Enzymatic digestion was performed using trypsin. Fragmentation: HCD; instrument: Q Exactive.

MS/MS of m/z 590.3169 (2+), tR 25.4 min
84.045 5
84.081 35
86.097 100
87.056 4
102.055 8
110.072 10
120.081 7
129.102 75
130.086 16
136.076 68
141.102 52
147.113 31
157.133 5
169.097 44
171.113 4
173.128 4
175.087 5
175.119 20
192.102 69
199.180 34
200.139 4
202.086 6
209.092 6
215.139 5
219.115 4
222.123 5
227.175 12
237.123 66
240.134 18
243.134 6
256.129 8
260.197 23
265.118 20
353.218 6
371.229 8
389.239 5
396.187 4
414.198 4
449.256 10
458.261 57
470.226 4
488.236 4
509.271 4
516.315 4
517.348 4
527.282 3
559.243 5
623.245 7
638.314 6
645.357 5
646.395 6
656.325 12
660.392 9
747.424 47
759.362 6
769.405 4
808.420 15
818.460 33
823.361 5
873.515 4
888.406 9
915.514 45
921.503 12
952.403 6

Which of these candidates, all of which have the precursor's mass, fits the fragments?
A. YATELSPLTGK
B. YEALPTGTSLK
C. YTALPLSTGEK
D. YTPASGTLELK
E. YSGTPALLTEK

D. Number of matched b and y ions: 1 for A, 2 for B, 4 for C, 9 for D and 1 for E.

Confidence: 99%
Fragment matches: 84.045 immonium E-H2O, 84.081 immonium K-NH3, 86.097 immonium L/I, 102.055 immonium E, 129.102 y1-H2O, 130.086 y1-NH3, 136.076 immonium Y, 141.102 internal PA-CO, 147.113 y1, 169.097 internal PA, 215.139 internal TL, 237.123 a2, 243.134 internal LE, 256.129 internal PAS, 260.197 y2, 265.118 b2, 371.229 y3-H2O, 389.239 y3, 414.198 internal PASGT, 449.256 y9-H2O 2+, 458.261 y9 2+, 527.282 internal PASGTL, 660.392 y6, 747.424 y7, 818.460 y8, 915.514 y9